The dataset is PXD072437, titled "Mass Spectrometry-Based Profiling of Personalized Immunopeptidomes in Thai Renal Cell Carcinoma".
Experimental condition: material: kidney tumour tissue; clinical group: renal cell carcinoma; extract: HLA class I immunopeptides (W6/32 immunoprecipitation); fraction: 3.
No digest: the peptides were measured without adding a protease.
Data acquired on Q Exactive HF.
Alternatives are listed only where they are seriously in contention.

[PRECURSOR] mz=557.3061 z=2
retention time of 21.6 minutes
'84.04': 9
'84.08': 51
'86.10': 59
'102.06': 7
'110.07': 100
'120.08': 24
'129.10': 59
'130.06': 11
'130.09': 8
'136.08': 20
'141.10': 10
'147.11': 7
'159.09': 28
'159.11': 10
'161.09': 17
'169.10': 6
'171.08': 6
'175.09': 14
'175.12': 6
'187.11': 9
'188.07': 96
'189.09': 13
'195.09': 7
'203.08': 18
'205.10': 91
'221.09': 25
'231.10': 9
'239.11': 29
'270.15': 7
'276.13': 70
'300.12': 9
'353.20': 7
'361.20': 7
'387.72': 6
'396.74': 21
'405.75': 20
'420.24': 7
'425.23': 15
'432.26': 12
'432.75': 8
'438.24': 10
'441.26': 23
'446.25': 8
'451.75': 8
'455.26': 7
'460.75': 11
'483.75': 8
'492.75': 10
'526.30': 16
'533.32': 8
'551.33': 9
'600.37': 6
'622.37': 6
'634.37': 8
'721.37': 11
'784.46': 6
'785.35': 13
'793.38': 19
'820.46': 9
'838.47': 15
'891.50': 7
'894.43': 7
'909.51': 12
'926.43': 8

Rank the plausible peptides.
HTAKITSVAW (prob. 0.99)

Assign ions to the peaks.
84.08 imm K-NH3 | 86.10 imm L/I | 110.07 imm H | 159.09 imm W | 159.11 internal SV-CO | 161.09 internal TS-CO | 169.10 internal SV-H2O | 171.08 internal TS-H2O | 187.11 internal SV | 189.09 internal TS | 205.10 y1 | 239.11 b2 | 276.13 y2 | 361.20 b7-H2O^2+ | 420.24 b4-H2O | 438.24 b4 | 446.25 b9-H2O^2+ | 455.26 b9^2+ | 533.32 b5-H2O | 551.33 b5 | 634.37 b6-H2O | 820.46 b8-H2O | 838.47 b8 | 891.50 b9-H2O | 909.51 b9

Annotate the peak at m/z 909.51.
m/z 909.51 represents b9, namely the first 9 residues (HTAKITSVA), charge 1+.